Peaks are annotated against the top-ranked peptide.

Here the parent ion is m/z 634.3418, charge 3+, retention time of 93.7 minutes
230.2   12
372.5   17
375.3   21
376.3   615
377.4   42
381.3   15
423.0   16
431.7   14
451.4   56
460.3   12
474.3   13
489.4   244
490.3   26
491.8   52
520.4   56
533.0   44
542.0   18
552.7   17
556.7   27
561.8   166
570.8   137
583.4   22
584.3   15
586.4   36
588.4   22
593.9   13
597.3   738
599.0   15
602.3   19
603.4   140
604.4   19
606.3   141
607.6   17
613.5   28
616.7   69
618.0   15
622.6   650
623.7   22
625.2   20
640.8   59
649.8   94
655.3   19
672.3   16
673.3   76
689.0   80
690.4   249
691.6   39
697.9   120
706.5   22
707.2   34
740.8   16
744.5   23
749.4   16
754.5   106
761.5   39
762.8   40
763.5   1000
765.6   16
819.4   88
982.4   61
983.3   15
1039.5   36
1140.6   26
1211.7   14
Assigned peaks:
y1 +K(tmt): 376.3
y2 +I: 489.4
y3 +N: 603.4
y5 +AS: 761.5
b5: 819.4
b6 +Y: 982.4
b6++: 491.8
b7 +G: 1039.5
b7++: 520.4
b8 +T: 1140.6
b8++: 570.8
b10++ +AS: 649.8
b12++ +NI: 763.5
y3-NH3: 586.4
y5-NH3: 744.5
y7-H2O++: 451.4
b8-H2O++: 561.8
b10-H2O++: 640.8
b11-H2O++: 697.9
b12-H2O++: 754.5
b9-H2O++ or y9-H2O++: 597.3
y9++ or b9++: 606.3
y4 or b4: 690.4
y1 M+1: 377.4
y2 M+1: 490.3
y3 M+1: 604.4
b6 M+1: 983.3
Assignment: (tmt)-MLSEEYGTASNIK(tmt)
Match confidence: 0.99
Mods: a TMT 6/10/11-plex tag on the N-terminus and a TMT 6/10/11-plex tag on K13 | Precursor mass error: +1.0 ppm | Matched intensity: 74% | Cleavages seen: 7 of 12 | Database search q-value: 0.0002 | Protein's organism: Paratrimastix pyriformis

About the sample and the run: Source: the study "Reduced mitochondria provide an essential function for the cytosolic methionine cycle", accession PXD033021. The specimen is from Paratrimastix pyriformis. The sample: material: cells; tmt channels: differential centrifugation subcellular fractions (LOPIT). Digestion enzyme: trypsin. The instrument in this experiment was Orbitrap Fusion; ions were fragmented by CID. Fragment tolerance: 0.5 m/z.